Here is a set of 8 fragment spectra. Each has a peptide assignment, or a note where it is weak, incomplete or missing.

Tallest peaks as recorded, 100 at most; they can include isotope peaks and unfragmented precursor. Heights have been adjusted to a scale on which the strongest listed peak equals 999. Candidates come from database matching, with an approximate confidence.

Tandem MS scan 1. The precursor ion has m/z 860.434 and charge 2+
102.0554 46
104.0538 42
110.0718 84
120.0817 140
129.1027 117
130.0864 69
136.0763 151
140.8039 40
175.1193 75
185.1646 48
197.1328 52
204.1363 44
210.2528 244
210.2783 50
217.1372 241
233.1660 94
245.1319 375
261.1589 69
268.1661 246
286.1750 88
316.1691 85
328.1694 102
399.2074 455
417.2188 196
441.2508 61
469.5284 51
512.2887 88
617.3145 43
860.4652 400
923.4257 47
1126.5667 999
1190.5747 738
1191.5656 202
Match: MLATIPGLENVQM[+15.9949]MR (possible, 45%); MLATIPGLENVQMM[+15.9949]R (possible, 40%)
The fragments leave the site open.
Source protein: tRNA uridine 5-carboxymethylaminomethyl modification enzyme MnmG (mnmG, P25812)
Peak annotations (first sequence): {"175.1193": "y1", "923.4257": "y7", "1190.5747": "y10", "245.1319": "b2", "316.1691": "b3", "417.2188": "b4", "1126.5667": "y10-CH4SO", "399.2074": "b4-H2O", "512.2887": "b5-H2O", "217.1372": "a2", "268.1661": "internal IPG", "286.1750": "internal LAT", "102.0554": "imm E", "104.0538": "imm M"}

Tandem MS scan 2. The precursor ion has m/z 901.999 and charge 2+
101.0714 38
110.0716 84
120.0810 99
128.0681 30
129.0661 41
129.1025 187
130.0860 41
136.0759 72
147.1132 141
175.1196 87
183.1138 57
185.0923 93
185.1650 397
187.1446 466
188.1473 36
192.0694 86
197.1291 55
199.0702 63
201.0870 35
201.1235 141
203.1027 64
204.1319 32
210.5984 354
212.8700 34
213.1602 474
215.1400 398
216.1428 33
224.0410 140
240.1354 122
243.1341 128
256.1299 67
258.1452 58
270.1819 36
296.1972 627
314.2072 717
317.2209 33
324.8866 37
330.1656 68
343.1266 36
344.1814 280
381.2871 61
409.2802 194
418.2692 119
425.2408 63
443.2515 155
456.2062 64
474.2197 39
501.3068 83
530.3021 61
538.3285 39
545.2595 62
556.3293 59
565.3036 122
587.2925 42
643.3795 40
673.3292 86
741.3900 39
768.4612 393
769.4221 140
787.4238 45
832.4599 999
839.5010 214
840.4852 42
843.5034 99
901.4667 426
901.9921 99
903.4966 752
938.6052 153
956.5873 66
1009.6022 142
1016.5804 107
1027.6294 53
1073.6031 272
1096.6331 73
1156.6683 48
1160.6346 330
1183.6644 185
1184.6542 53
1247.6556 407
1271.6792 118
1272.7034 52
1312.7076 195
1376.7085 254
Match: IVTIESSGIAPAVM[+15.9949]TGLK (confident, 99%)
Bonds covered: 12 of 17
Source protein: Xanthine phosphoribosyltransferase (xpt, P42085)
Peak annotations: {"147.1132": "y1", "317.2209": "y3", "418.2692": "y4", "565.3036": "y5", "832.4599": "y8", "1016.5804": "y10", "1073.6031": "y11", "1160.6346": "y12", "1247.6556": "y13", "1376.7085": "y14", "213.1602": "b2", "314.2072": "b3", "556.3293": "b5", "787.4238": "b8", "129.1025": "y1-H2O", "130.0860": "y1-NH3", "501.3068": "y5-CH4SO", "768.4612": "y8-CH4SO", "839.5010": "y9-CH4SO", "443.2515": "y9-H2O(2+)", "1009.6022": "y11-CH4SO", "1096.6331": "y12-CH4SO", "1183.6644": "y13-CH4SO", "1312.7076": "y14-CH4SO", "296.1972": "b3-H2O", "409.2802": "b4-H2O", "538.3285": "b5-H2O", "185.1650": "a2", "183.1138": "internal VT-H2O", "187.1446": "internal TI-CO", "197.1291": "internal TI-H2O", "201.1235": "internal VT", "215.1400": "internal TI", "240.1354": "internal APA", "243.1341": "internal IE", "258.1452": "internal SGI", "330.1656": "internal IES", "344.1814": "internal TIE", "188.1473": "internal TI-CO 13C", "216.1428": "internal TI 13C"}

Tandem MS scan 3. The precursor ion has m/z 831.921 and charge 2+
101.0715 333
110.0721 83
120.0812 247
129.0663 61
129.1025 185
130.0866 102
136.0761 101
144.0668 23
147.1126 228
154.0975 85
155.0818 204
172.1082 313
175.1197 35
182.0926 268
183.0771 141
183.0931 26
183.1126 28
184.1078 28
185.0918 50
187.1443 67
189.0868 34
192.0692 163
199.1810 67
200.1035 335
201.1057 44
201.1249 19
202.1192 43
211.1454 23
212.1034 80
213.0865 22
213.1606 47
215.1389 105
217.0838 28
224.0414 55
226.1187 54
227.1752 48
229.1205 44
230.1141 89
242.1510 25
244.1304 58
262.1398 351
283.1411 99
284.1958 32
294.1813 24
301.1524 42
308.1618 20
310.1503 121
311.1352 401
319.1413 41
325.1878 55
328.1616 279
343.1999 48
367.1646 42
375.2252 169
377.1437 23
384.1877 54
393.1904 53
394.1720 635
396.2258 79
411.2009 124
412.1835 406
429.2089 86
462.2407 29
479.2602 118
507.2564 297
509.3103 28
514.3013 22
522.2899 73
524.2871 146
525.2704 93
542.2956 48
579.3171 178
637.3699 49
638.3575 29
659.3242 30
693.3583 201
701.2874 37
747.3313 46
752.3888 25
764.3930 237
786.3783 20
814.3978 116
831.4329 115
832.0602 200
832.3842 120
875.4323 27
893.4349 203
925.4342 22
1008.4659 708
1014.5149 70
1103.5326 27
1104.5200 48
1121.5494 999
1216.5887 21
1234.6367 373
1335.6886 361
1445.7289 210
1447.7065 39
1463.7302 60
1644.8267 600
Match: QAQTLLDEANGFIDK (confident, 99%)
Bonds covered: 13 of 14
Source protein: N-acetylmuramic acid 6-phosphate etherase (murQ, Q45582)
Peak annotations: {"147.1126": "y1", "262.1398": "y2", "375.2252": "y3", "522.2899": "y4", "579.3171": "y5", "693.3583": "y6", "764.3930": "y7", "893.4349": "y8", "1008.4659": "y9", "1121.5494": "y10", "1234.6367": "y11", "1335.6886": "y12", "1463.7302": "y13", "200.1035": "b2", "328.1616": "b3", "429.2089": "b4", "542.2956": "b5", "129.1025": "y1-H2O", "130.0866": "y1-NH3", "244.1304": "y2-H2O", "875.4323": "y8-H2O", "1103.5326": "y10-H2O", "1104.5200": "y10-NH3", "1445.7289": "y13-H2O", "182.0926": "b2-H2O", "183.0771": "b2-NH3", "310.1503": "b3-H2O", "311.1352": "b3-NH3", "411.2009": "b4-H2O", "412.1835": "b4-NH3", "524.2871": "b5-H2O", "525.2704": "b5-NH3", "637.3699": "b6-H2O", "638.3575": "b6-NH3", "752.3888": "b7-H2O", "101.0715": "a1", "172.1082": "a2", "514.3013": "a5", "187.1443": "internal TL-CO", "199.1810": "internal LL-CO", "201.1249": "internal LD-CO", "202.1192": "internal QT-CO", "212.1034": "internal QT-H2O", "215.1389": "internal TL", "227.1752": "internal LL", "229.1205": "internal LD", "230.1141": "internal QT", "283.1411": "internal AQT-H2O", "301.1524": "internal AQT", "319.1413": "internal NGF", "325.1878": "internal QTL-H2O", "343.1999": "internal QTL", "120.0812": "imm F", "201.1057": "b2 13C"}

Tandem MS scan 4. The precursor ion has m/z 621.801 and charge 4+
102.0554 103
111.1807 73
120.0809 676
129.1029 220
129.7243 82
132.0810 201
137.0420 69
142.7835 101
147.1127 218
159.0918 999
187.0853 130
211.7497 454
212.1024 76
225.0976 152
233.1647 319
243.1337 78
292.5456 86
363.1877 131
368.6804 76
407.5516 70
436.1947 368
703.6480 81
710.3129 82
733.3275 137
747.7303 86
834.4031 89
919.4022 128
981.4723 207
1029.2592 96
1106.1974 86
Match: SHPNPEAWLESFVHLYDVSEK (probable, 90%)
Bonds covered: 6 of 20
Source protein: ATP-dependent helicase/nuclease subunit A (addA, P23478)
Peak annotations: {"147.1127": "y1", "363.1877": "y3", "225.0976": "b2", "436.1947": "b4", "733.3275": "b7", "919.4022": "b8", "129.1029": "y1-H2O", "212.1024": "internal PN", "243.1337": "internal LE", "102.0554": "imm E", "120.0809": "imm F", "159.0918": "imm W"}

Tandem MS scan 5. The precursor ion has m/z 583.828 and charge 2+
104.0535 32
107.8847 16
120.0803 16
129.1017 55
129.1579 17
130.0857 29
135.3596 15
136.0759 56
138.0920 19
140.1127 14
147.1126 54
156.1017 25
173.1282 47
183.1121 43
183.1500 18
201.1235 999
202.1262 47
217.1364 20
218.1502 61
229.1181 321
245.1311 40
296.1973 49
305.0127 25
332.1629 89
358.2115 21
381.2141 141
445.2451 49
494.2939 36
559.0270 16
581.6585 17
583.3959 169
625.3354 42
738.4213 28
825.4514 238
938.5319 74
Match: DLLSLMLYAK (confident, 99%)
Bonds covered: 8 of 9
Source protein: Bifunctional cytochrome P450/NADPH--P450 reductase 2 (cypB, O08336)
Peak annotations: {"147.1126": "y1", "218.1502": "y2", "381.2141": "y3", "494.2939": "y4", "625.3354": "y5", "738.4213": "y6", "825.4514": "y7", "938.5319": "y8", "229.1181": "b2", "129.1017": "y1-H2O", "130.0857": "y1-NH3", "201.1235": "a2", "217.1364": "internal LM-CO", "245.1311": "internal LM", "332.1629": "internal SLM", "445.2451": "internal LSLM", "104.0535": "imm M", "136.0759": "imm Y", "202.1262": "a2 13C"}

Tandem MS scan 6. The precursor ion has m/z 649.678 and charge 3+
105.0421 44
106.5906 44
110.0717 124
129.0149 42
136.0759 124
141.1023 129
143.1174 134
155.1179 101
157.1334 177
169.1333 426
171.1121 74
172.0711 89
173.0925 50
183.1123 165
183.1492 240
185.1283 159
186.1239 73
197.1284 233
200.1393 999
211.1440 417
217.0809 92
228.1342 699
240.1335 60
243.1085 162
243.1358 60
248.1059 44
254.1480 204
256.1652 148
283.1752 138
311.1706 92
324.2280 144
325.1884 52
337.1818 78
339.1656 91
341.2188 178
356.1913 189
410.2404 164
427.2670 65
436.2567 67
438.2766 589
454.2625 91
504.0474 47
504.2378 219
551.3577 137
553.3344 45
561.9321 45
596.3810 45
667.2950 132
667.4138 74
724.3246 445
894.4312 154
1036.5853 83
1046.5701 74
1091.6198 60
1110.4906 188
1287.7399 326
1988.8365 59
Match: NIIALAAGITDGLGYGDNAK (probable, 90%)
Bonds covered: 8 of 19
Source protein: Glycerol-3-phosphate dehydrogenase [NAD(P)+] (gpsA, P46919)
Peak annotations: {"504.2378": "y5", "667.2950": "y6", "724.3246": "y7", "894.4312": "y9", "228.1342": "b2", "341.2188": "b3", "596.3810": "b6", "667.4138": "b7", "200.1393": "a2", "256.1652": "internal ALA", "136.0759": "imm Y"}

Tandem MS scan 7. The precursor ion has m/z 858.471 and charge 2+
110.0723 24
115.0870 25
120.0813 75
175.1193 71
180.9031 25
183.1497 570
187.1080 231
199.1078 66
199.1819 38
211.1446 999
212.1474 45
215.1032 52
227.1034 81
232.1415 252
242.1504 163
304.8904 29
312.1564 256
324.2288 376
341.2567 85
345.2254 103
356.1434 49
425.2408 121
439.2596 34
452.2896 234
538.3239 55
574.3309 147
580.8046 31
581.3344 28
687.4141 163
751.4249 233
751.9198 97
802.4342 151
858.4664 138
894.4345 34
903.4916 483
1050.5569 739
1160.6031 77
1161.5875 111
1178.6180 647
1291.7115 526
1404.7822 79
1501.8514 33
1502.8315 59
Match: DVPLLQFTDITQIGR (confident, 99%)
Bonds covered: 12 of 14
Source protein: Riboflavin biosynthesis protein RibD (ribD, P17618)
Peak annotations: {"175.1193": "y1", "232.1415": "y2", "345.2254": "y3", "574.3309": "y5", "687.4141": "y6", "802.4342": "y7", "903.4916": "y8", "1050.5569": "y9", "1178.6180": "y10", "1291.7115": "y11", "1404.7822": "y12", "1501.8514": "y13", "751.4249": "y13(2+)", "215.1032": "b2", "312.1564": "b3", "425.2408": "b4", "538.3239": "b5", "1160.6031": "y10-H2O", "1161.5875": "y10-NH3", "580.8046": "y10-H2O(2+)", "187.1080": "a2", "858.4664": "prec(2+)", "183.1497": "internal PL-CO", "211.1446": "internal PL", "242.1504": "internal LQ", "324.2288": "internal PLL", "452.2896": "internal PLLQ", "120.0813": "imm F", "212.1474": "internal PL 13C", "751.9198": "y13(2+) 13C"}

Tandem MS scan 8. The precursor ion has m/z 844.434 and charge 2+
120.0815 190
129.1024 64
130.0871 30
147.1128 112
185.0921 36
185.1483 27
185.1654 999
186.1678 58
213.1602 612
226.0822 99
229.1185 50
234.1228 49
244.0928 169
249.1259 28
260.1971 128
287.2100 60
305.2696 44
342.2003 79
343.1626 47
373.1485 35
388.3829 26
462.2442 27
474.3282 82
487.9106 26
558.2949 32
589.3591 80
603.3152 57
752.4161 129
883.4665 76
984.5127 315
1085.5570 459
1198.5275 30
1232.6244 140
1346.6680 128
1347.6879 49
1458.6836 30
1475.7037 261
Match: LVENFTTMYDTILK (confident, 99%)
Bonds covered: 11 of 13
Source protein: Large ribosomal subunit protein uL1 (rplA, Q06797)
Peak annotations: {"147.1128": "y1", "260.1971": "y2", "474.3282": "y4", "589.3591": "y5", "752.4161": "y6", "883.4665": "y7", "984.5127": "y8", "1085.5570": "y9", "1232.6244": "y10", "1346.6680": "y11", "1475.7037": "y12", "213.1602": "b2", "342.2003": "b3", "603.3152": "b5", "129.1024": "y1-H2O", "130.0871": "y1-NH3", "1458.6836": "y12-NH3", "185.1654": "a2", "226.0822": "internal EN-H2O", "229.1185": "internal VE", "244.0928": "internal EN", "249.1259": "internal FT", "343.1626": "internal VEN", "120.0815": "imm F", "186.1678": "a2 13C"}

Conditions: Material from Bacillus subtilis subsp. subtilis str. 168 was analysed. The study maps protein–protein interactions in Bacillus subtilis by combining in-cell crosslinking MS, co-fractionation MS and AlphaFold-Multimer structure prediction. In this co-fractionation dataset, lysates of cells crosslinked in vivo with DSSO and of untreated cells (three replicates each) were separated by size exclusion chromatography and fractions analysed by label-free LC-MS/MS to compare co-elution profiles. B. subtilis 168 cells crosslinked in cell with DSSO or untreated, lysed, native size-exclusion co-fractionation, trypsin digestion, C18 cleanup; label-free LC-MS/MS on Q Exactive HF with Ultimate 3000, 90 min gradient; MaxQuant peak lists. Proteolysis: trypsin.